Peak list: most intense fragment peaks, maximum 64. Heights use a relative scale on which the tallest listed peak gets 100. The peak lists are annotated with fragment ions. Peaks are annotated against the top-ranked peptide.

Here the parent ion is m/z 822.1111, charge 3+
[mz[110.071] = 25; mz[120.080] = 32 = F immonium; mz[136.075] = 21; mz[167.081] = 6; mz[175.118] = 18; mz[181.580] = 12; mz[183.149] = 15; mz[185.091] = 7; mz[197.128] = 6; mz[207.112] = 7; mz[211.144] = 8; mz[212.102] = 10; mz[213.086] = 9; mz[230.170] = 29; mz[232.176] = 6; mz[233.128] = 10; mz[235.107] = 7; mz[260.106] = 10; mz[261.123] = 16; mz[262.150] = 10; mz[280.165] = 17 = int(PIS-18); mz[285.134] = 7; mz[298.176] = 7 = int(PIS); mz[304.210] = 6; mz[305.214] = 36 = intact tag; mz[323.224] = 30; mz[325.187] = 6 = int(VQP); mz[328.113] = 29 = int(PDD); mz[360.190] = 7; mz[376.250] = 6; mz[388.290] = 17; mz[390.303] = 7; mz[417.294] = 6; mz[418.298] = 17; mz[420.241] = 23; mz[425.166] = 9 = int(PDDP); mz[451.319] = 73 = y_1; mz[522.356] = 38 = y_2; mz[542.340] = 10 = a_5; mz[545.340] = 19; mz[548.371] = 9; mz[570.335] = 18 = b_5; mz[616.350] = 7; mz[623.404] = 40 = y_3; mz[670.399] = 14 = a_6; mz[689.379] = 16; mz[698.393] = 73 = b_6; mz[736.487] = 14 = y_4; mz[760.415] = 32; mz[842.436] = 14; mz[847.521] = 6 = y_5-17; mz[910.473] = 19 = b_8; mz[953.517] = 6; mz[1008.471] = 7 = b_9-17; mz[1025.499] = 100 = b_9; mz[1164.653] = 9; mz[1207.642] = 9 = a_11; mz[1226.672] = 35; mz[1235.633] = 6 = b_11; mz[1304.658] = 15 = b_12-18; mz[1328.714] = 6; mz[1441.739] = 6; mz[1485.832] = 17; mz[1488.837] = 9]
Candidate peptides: {"RNVTVQPDDPISFMQLTAK(+304.21)": 0.99}
Explained intensity: 52%; Bond coverage: 9 of 18; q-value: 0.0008; Source protein: Coatomer subunit beta (Copb1, Q9JIF7); Protein positions: 661-679; Species: Mus musculus; Order not fixed by the main ion series: R1-V5, P7-D8, P10-I11, S12-Q15

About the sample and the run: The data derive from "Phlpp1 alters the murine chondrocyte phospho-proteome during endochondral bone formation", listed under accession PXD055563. The sample under study is from Mus musculus. Experimental condition: material: chondrocytes; extract: total protein (unenriched); fraction: 05. Digestion: trypsin. Source instrument: Orbitrap Fusion Lumos.